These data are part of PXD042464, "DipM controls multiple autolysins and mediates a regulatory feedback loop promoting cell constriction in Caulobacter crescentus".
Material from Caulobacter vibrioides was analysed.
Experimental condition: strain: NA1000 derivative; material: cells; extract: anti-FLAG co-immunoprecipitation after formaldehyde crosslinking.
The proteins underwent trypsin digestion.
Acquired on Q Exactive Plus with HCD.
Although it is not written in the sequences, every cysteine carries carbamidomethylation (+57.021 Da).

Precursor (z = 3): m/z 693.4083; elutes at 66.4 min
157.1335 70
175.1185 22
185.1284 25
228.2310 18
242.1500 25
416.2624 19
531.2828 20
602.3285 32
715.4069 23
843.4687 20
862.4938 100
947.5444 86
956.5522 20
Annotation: 175.1185 = y1 +R; 416.2624 = y4 +AVA; 531.2828 = y5 +D; 602.3285 = y6 +A; 715.4069 = y7 +I; 843.4687 = y8 +Q; 956.5522 = y9 +L; 862.4938 = y16^2; 947.5444 = y18^2 +GI; 185.1284 = b2 +AI; 242.1500 = b3 +G; 157.1335 = a2
Likeliest peptide: AIGIAANRLELLQIADAVAR 99%
Modified residues: none
Chemical formula: C91H160N28O27
Calculated monoisotopic mass: 2077.2008 Da
Mass error: +1.1 ppm
Intensity explained: 96%
Bond coverage: 10 of 19
Protein's organism: Caulobacter vibrioides